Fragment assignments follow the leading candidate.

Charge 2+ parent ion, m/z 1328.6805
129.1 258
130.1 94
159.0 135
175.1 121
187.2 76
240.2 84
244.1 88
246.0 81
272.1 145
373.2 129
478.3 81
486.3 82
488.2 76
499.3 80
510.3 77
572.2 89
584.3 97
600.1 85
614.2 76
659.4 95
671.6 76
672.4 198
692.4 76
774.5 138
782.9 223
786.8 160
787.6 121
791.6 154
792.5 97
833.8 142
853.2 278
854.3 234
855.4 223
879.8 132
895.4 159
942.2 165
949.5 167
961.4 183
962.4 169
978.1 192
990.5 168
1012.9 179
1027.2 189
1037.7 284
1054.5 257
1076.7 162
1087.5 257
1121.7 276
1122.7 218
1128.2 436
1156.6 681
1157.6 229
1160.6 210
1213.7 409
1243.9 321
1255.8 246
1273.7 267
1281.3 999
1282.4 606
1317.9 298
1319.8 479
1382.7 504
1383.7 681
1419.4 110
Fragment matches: 373.2 = y3; 510.3 = y4; 791.6 = y7; 1156.6 = y11; 1213.7 = y12; 1383.7 = y14; 692.4 = y14^2; 942.2 = y19^2; 1128.2 = y23^2; 1243.9 = y26^2; 499.3 = b6; 990.5 = b11; 1160.6 = b13; 1273.7 = b14; 129.1 = y1-H2O; 659.4 = a8; 774.5 = b9 or y7-NH3; 1255.8 = b27^2 or b14-H2O; 1319.8 = precursor-H2O^2; 792.5 = y7 M+1; 1157.6 = y11 M+1
Best match: AVGSSPMGSSEGLLGLGPGPNGHSHLLK, 90%
Molecular formula: C114H186N34O37S
Mass error: +1.0 ppm
Bond coverage: 12 of 27
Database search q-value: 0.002
Neutral mass: 2655.346 Da
Residues the ladder does not order: A1-V2, G3-S5, M7-S9, S10-E11, G12-L13, G15-L16, P18-N21, G22-S24, L26-K28

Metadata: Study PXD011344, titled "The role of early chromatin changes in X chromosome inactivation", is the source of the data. The biological material was derived from Mus musculus. Recorded for this sample: strain: TX1072 female embryonic stem cell line or derived clone; material: embryonic stem cell nuclear extract; extract: anti-FLAG immunoprecipitation, on-bead digest. Proteins were cut into peptides with trypsin. Acquisition details: instrument Orbitrap Fusion, fragmentation HCD. The fragment scans are low resolution (about ±0.5 m/z).